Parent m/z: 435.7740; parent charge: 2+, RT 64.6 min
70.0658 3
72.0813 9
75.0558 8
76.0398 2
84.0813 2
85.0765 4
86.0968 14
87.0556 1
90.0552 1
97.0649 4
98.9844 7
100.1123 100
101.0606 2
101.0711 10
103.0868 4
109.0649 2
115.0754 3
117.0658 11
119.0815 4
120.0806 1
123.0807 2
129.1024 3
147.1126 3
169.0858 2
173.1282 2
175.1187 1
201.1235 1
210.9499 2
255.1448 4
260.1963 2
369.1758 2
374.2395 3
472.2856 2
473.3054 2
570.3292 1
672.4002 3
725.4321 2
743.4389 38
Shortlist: no peptide assigned
Observed mass: 869.533 Da

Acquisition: The sample analysed here came from Chlamydomonas reinhardtii. Recorded for this sample: material: soluble secretome of mating gametes; extract: SDS-PAGE gel slice, tryptic digest. Digestion of the proteins employed trypsin. The instrument was Orbitrap Fusion.